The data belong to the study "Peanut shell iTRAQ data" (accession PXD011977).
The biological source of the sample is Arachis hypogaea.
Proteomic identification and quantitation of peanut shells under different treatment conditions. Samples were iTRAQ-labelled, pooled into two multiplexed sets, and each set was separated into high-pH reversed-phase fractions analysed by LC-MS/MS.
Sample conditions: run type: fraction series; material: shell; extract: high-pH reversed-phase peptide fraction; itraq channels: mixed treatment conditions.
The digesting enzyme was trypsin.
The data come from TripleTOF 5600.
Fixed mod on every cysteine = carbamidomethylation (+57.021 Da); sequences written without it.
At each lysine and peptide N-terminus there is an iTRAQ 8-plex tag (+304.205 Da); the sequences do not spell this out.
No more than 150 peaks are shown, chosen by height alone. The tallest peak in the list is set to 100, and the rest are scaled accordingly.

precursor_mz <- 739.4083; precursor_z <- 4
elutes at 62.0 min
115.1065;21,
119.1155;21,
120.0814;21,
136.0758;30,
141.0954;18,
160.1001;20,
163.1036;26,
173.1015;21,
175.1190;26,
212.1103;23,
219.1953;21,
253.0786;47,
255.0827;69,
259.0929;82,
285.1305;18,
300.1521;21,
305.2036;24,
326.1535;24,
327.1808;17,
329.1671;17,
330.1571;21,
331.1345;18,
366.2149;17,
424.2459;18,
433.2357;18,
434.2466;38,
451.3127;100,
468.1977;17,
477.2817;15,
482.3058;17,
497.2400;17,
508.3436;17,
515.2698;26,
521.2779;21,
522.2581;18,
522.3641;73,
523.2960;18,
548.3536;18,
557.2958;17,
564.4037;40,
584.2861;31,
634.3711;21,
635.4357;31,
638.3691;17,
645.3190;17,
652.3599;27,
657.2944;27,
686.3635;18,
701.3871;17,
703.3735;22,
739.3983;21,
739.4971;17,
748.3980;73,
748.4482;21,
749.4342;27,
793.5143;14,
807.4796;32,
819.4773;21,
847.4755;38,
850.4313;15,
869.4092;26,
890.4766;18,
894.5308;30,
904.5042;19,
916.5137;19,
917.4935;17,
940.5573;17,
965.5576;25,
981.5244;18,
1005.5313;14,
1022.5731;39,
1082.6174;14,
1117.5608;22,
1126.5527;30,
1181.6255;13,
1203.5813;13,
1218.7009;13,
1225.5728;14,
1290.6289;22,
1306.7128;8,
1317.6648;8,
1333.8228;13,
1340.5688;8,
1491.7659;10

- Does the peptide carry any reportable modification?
  No modifications to list.

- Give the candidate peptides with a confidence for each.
  ESLNVSETGSLSIVVLGASGDLAK (confidence 0.99)

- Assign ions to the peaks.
  reporter ion = 115.1065; reporter ion = 119.1155; internal DLA = 300.1521; b1+ = 434.2466; y1+ = 451.3127; b2+ = 521.2779; y2+ = 522.3641; b3+ = 634.3711; y3+ = 635.4357; b4+ = 748.3980; y5+ = 807.4796; b5+ = 847.4755; y6+ = 894.5308; b6-H2O+ = 916.5137; b6-NH3+ = 917.4935; y7+ = 965.5576; y8-NH3+ = 1005.5313; y8+ = 1022.5731; b10-H2O+ = 1290.6289; y11+ = 1333.8228; b12-NH3+ = 1491.7659

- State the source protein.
  Glucose-6-phosphate 1-dehydrogenase (Ahy_A01g003929, A0A445EUJ0), residues 23 to 46 (shared; other genes: 1).